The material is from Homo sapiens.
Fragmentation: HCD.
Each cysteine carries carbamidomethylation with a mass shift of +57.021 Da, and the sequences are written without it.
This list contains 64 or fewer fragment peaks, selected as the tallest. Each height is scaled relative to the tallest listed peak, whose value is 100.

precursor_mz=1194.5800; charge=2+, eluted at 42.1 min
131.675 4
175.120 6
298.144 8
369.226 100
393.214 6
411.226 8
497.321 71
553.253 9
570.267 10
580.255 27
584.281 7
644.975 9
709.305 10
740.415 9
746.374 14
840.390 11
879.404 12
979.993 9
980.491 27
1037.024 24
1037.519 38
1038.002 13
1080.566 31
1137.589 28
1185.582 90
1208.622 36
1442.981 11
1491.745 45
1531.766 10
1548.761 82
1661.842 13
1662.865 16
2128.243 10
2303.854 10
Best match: EWGGPAELGPGEAGPGWQDKPPR
Posterior probability: 99%
Modifications: none
Formula: C107H154N30O33
Precursor error: +6.7 ppm
Bond coverage: 12 of 22
Explained peaks: y1 +R (175.120), y3 +PP (369.226), y4 +K (497.321), y6 +QD (740.415), y9 +PGW (1080.566), y10 +G (1137.589), y11 +A (1208.622), y14 +PGE (1491.745), y14++ (746.374), y15 +G (1548.761), y16 +L (1661.842), y19++ +PAE (979.993), y21++ +GG (1037.024), b8 (840.390), b6-H2O (580.255), b7-H2O (709.305), b9-H2O (879.404), p-H2O++ (1185.582), int(PAE) (298.144), int(PAEL) (411.226), y21++ isotope (1037.519)